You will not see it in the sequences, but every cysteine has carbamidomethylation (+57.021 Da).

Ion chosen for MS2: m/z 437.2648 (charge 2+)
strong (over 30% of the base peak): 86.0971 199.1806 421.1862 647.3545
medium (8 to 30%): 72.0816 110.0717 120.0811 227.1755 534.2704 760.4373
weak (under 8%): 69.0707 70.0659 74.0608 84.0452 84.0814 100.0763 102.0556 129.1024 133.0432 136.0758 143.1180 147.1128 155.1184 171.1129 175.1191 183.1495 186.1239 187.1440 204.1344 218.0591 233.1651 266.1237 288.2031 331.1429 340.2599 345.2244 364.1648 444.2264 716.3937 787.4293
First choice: ILLIGCGK (confidence 0.99)
Formula: C39H72N10O10S; Monoisotopic mass: 872.5154 Da; Share of listed intensity explained: 80%; Backbone bonds with an ion: 7 of 7
Annotation: 147.1128 is y1; 204.1344 is y2; 364.1648 is y3; 421.1862 is y4; 534.2704 is y5; 647.3545 is y6; 760.4373 is y7; 227.1755 is b2; 340.2599 is b3; 129.1024 is y1-H2O; 186.1239 is y2-H2O; 199.1806 is a2; 143.1180 is int. IG-CO; 171.1129 is int. IG; 218.0591 is int. GC; 331.1429 is int. IGC; 444.2264 is int. LIGC; 84.0814 is imm(K-NH3); 86.0971 is imm(L/I); 133.0432 is imm(C(cam))

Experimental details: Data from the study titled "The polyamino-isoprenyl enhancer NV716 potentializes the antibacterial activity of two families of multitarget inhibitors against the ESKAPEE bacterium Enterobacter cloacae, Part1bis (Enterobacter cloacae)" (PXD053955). Material from Enterobacter cloacae was analysed. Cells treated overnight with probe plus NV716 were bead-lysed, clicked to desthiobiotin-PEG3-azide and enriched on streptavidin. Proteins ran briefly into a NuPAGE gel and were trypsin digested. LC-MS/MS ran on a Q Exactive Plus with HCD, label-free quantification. Experimental condition: strain: ATCC 23355; material: cell lysate; extract: streptavidin enrichment of click-labelled proteins. The protease used was trypsin. Mass spectrometer used: Q Exactive Plus. The peak lists were processed by MaxQuant, which moves fragments of known charge to their 1+ m/z.